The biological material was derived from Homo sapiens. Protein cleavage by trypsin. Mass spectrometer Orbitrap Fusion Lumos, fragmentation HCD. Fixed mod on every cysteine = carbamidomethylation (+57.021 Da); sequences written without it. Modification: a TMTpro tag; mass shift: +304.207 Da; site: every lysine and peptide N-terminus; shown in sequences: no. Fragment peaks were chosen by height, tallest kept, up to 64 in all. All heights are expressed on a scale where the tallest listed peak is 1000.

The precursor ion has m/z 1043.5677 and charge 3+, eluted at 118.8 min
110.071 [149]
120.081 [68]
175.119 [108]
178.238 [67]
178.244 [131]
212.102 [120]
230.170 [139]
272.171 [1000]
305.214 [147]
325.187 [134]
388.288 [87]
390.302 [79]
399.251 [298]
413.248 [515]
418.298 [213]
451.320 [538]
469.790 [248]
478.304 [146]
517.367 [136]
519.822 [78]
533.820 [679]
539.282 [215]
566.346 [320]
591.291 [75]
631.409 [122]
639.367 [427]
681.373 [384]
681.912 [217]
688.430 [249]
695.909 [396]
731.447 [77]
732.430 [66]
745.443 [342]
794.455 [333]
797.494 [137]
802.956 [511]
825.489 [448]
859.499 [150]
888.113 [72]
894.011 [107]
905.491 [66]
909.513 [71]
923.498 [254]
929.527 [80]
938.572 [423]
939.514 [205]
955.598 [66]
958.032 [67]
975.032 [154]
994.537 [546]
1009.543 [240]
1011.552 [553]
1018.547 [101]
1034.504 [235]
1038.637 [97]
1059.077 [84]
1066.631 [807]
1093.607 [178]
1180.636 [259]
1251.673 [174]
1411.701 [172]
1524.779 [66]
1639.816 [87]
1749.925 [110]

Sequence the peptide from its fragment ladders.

Neutral mass 3127.681 Da (precursor m/z 1043.5677, 3+).

In the y series, reading runs from the C-terminus and begins at water plus a proton (19.018):
y1 451.320: +432.302 = K(+304.21)
y2 566.346: +115.026 = D
y3 681.373: +115.027 = D
y4 794.455: +113.082 = L/I
y5 923.498: +129.043 = E
y6 994.537: +71.039 = A
y7 1093.607: +99.070 = V
y8 1180.636: +87.029 = S
y9 1251.673: +71.037 = A
y10 1411.701: +160.028 = C(+57.02)
y11 1524.779: +113.078 = L/I
y12 1639.816: +115.037 = D
Interval from the last y ion to the full peptide (MH+): 1488.87 = unidentified residues

b series (read from the N-terminus; start 1.007, a proton):
b1 418.298: +417.291 = L/I with the terminal +304.21
b2 517.367: +99.069 = V
b3 631.409: +114.042 = N
b4 688.430: +57.021 = G
b5 825.489: +137.059 = H
b6 938.572: +113.083 = L/I
b7 1066.631: +128.059 = Q

b 1066.631 plus y 1639.816 differs from the neutral mass plus two protons by 423.25 = unidentified residues

Result: LVNGHLQ[gap 423.25]DLCASVAELDDK, incomplete where a mass is shown. Mass does not tell L from I, so L stands for either.

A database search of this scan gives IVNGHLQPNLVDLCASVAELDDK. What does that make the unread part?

The gap of 423.25 is PNLV, calculated 423.248.
Calculated mass 3127.683 Da; observed 3127.681 Da.

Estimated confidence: confident
Peaks accounted for: 451.320 is y1; 566.346 is y2; 681.373 is y3; 794.455 is y4; 923.498 is y5; 994.537 is y6; 1093.607 is y7; 1180.636 is y8; 1251.673 is y9; 1411.701 is y10; 1524.779 is y11; 1639.816 is y12; 418.298 is b1; 517.367 is b2; 631.409 is b3; 688.430 is b4; 825.489 is b5; 413.248 is b5^2; 938.572 is b6; 469.790 is b6^2; 1066.631 is b7; 533.820 is b7^2; 639.367 is b9^2; 695.909 is b10^2; 745.443 is b11^2; 802.956 is b12^2; 859.499 is b13^2; 939.514 is b14^2; 975.032 is b15^2; 1018.547 is b16^2; 905.491 is y5-18; 1009.543 is b16-18^2; 1059.077 is b17-18^2; 390.302 is a1; 797.494 is a5; 1038.637 is a7; 212.102 is internal-PN; 325.187 is internal-PNL; 539.282 is internal-PNLVD; 110.071 is immonium H; 305.214 is whole tag